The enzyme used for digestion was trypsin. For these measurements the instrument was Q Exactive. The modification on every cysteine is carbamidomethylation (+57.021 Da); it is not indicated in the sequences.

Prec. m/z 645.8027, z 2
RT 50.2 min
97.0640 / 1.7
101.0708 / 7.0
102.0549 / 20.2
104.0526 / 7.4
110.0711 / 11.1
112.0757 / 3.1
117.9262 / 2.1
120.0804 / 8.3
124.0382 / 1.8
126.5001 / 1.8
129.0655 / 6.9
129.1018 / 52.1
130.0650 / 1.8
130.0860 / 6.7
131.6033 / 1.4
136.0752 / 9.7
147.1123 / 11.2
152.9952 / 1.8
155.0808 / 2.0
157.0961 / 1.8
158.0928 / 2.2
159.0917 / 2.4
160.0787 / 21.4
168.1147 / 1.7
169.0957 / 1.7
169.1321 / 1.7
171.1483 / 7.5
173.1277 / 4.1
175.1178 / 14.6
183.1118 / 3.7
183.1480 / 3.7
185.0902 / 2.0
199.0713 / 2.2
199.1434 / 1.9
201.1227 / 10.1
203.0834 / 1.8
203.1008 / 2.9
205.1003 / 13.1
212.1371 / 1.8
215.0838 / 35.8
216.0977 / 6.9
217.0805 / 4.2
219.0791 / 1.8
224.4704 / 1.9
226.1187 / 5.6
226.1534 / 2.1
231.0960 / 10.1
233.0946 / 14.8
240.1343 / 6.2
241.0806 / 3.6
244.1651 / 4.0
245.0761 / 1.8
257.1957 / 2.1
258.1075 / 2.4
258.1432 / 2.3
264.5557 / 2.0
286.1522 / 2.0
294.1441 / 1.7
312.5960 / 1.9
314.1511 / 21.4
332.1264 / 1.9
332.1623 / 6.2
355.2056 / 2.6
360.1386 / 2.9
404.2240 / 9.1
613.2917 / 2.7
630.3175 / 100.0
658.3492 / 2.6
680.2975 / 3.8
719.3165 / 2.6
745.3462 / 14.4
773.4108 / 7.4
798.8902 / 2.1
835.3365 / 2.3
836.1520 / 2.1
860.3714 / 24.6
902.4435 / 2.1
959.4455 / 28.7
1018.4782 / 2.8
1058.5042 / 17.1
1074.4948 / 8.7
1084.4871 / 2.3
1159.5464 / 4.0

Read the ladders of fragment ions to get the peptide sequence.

With a charge of 2+, the precursor at m/z 645.8027 amounts to 1289.591 Da as a neutral molecule.

The y ladder begins at 19.018 (water plus a proton) and is read from the C-terminus:
y1 175.1178: +156.1000 = R
y3 404.2240: +229.1062 = a mass that would fit Q + T
y5 630.3175: +226.0935 = a mass that would fit E + P
y6 745.3462: +115.0287 = D
y7 860.3714: +115.0252 = D
y8 959.4455: +99.0741 = V
y9 1058.5042: +99.0587 = V
y10 1159.5464: +101.0422 = T
Going from the last y ion to the whole peptide (MH+): 131.05 = M

With a proton (1.007) as the starting point, the b ladder from the N-terminus reads:
b2 233.0946: +232.0873 = a mass that would fit M + T
b3 332.1623: +99.0677 = V

These singly charged ions give only part of the sequence: MTVVDD[226.0935][229.1062]R.

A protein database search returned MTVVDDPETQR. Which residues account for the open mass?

226.0935: PE, 226.095 by calculation
229.1062: TQ, 229.106 by calculation
Peptide mass: 1289.592 Da (calculated).

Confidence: 99%
Matched peaks:
imm Q	101.0708
imm E	102.0549
imm M	104.0526
y1-NH3	158.0928
VV-CO internal	171.1483
TV-CO internal	173.1277
y1	175.1178
TV-H2O internal	183.1118
VV internal	199.1434
TV internal	201.1227
ET-CO internal	203.1008
a2	205.1003
b2-H2O	215.0838
ET internal	231.0960
b2	233.0946
y2-NH3	286.1522
b3-H2O	314.1511
b3	332.1623
y3	404.2240
y5-NH3	613.2917
y5	630.3175
y6	745.3462
y7	860.3714
y8	959.4455
y9	1058.5042
y10	1159.5464